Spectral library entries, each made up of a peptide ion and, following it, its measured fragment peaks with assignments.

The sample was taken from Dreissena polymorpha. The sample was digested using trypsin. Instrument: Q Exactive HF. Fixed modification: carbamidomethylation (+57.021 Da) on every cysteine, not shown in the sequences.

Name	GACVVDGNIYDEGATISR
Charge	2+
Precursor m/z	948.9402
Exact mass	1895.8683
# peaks
133.043|518 "imm C(cam)"
136.075|95 "imm Y"
138.055|751
144.065|88
144.471|59
168.065|267
175.118|291 "y1"
186.077|211
198.087|190
204.066|67
204.086|450
213.821|314
232.112|255 "internal CV-CO"
252.134|90
260.106|119 "internal CV"
262.151|194 "y2"
269.161|104
289.096|1000 "b3"
297.155|602
360.173|90
388.162|314 "b4"
476.282|73 "y4"
604.341|291 "y6"
733.385|476 "y7"
848.411|99 "y8"
1011.476|838 "y9"
1124.550|211 "y10"
1238.595|99 "y11"
1295.618|676 "y12"
1410.647|883 "y13"
1509.713|592 "y14"
1511.706|101
1608.770|87 "y15"
//
Conf.: high

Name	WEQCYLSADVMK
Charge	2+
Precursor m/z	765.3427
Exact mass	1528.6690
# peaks
120.081|136
129.102|877 "y1-H2O"
130.065|680
130.086|250 "y1-NH3"
132.081|209
136.076|393 "imm Y"
147.113|532 "y1"
159.092|1000 "imm W"
170.060|759
214.119|163
216.102|744
225.102|256
253.097|185
271.109|302
272.071|153
274.102|211 "internal SAD"
278.153|560 "y2"
288.135|318 "a2"
299.103|345
316.129|410 "b2"
373.172|219 "internal SADV"
377.221|305 "y3"
400.128|164
427.162|137 "b3-NH3"
435.134|236
444.187|192 "b3"
492.247|245 "y4"
557.290|169
563.277|203
650.317|773 "y6"
760.416|162
763.399|567 "y7"
859.484|170
926.463|474 "y8"
972.573|201
1086.491|326 "y9"
1101.612|253
1197.536|211 "y10-NH3"
1214.555|188 "y10"
1343.596|176 "y11"
//
Conf.: high

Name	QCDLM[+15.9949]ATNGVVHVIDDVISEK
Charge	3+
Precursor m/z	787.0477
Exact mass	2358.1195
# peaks
175.118|124
187.108|184
201.124|232 "internal IS"
209.139|172 "internal VH-CO"
237.135|230 "internal VH"
258.144|140 "y2-H2O"
272.069|250 "b2-NH3"
276.157|128 "y2"
296.087|246
300.193|200 "internal VIS"
343.234|207
345.167|144
363.189|762 "y3"
386.112|162 "b3-H2O"
387.097|1000 "b3-NH3"
443.215|145 "internal VIDD"
462.267|175
472.187|258
476.275|198 "y4"
500.182|334 "b4-NH3"
561.334|151
575.344|220 "y5"
577.808|285 "y10++"
647.220|195 "b5-NH3"
679.350|219
690.360|163 "y6"
712.321|151 "b13-H2O++"
760.047|124
805.398|253 "y7"
812.929|138 "y15++"
848.456|194 "y16++"
883.894|156 "b16-H2O++"
893.480|153
918.479|668 "y8"
989.389|130 "b9-H2O"
1017.548|484 "y9"
1154.606|541 "y10"
1174.564|170
1187.523|148 "b11-H2O"
1253.671|303 "y11"
//
Conf.: high

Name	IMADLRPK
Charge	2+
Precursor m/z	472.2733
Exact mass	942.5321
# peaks
69.070|49
86.097|1000 "imm L/I"
104.053|147 "imm M"
104.524|16
124.112|29
129.102|17 "y1-H2O"
136.076|17
169.133|922
172.115|19
175.090|56 "internal MA-CO"
197.129|15
203.086|20 "internal MA"
213.726|26
213.750|35
217.137|857 "a2"
244.166|76 "y2"
245.131|206 "b2"
253.166|72
270.192|79 "internal LR"
318.116|22
385.258|127
400.266|25 "y3"
415.730|48 "y7++"
456.255|96 "internal ADLR"
495.334|17
496.326|44 "y4-NH3"
500.280|20
513.351|892 "y4"
571.318|78
587.298|29
628.376|157 "y5"
681.408|17 "y6-H2O"
682.384|24 "y6-NH3"
699.414|662 "y6"
830.454|288 "y7"
//
Conf.: high

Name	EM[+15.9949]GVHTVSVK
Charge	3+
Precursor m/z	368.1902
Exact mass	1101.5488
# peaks
84.045|177 "imm E-H2O"
84.081|345 "imm K-NH3"
86.097|398
102.055|73 "a1"
110.072|344 "imm H"
120.081|93
129.102|629 "y1-H2O"
130.087|339 "y1-NH3"
139.087|35
147.113|367 "y1"
159.113|53
167.081|330
173.128|103
187.144|61
195.076|1000
196.061|31
201.123|65
213.087|28 "b2-CH4SO"
230.619|30
239.112|36
244.128|64
246.181|38 "y2"
259.074|71 "b2-H2O"
275.207|88
276.145|84
294.156|68 "internal GVH"
326.692|181 "y6-H2O++"
333.213|79 "y3"
334.851|33
335.698|246 "y6++"
404.736|70 "y8-H2O++"
407.203|28
413.745|136 "y8++"
432.279|80 "y4"
533.331|150 "y5"
563.292|87
581.307|32
624.335|155
652.378|30 "y6-H2O"
670.384|97 "y6"
//
Conf.: high